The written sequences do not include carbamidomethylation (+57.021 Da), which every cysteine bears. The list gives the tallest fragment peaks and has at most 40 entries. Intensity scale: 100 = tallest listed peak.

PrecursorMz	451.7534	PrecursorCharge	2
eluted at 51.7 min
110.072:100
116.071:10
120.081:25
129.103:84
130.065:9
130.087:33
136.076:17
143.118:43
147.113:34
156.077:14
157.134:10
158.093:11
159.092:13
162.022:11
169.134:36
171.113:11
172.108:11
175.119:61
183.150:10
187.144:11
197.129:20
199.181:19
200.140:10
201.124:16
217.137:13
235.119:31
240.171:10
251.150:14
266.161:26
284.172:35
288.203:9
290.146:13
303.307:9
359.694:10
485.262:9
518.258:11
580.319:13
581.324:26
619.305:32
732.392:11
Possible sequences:
1. GLLTVEDR - 99%
Modified residues: none
Theoretical neutral mass: 901.4869 Da
Mass error: +5.9 ppm
Bond coverage: 5 of 7
Residues the ladder does not order: G1-L2, V5-E6
Peak labels:
110.072:100 = ?
116.071:10 = ?
120.081:25 = ?
129.103:84 = ?
130.065:9 = ?
130.087:33 = ?
136.076:17 = ?
143.118:43 = a2
147.113:34 = ?
156.077:14 = ?
157.134:10 = ?
158.093:11 = y1-NH3
159.092:13 = ?
162.022:11 = ?
169.134:36 = ?
171.113:11 = b2
172.108:11 = ?
175.119:61 = y1
183.150:10 = ?
187.144:11 = ?
197.129:20 = ?
199.181:19 = ?
200.140:10 = ?
201.124:16 = ?
217.137:13 = ?
235.119:31 = ?
240.171:10 = ?
251.150:14 = ?
266.161:26 = ?
284.172:35 = ?
288.203:9 = ?
290.146:13 = y2
303.307:9 = ?
359.694:10 = ?
485.262:9 = ?
518.258:11 = y4
580.319:13 = ?
581.324:26 = ?
619.305:32 = y5
732.392:11 = y6

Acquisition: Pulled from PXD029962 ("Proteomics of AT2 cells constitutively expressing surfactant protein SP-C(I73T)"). The sample was obtained from Mus musculus. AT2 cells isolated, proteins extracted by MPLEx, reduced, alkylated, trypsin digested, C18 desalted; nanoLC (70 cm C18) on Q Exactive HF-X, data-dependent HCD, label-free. Digestion of the proteins employed trypsin. Precursors were fragmented using HCD.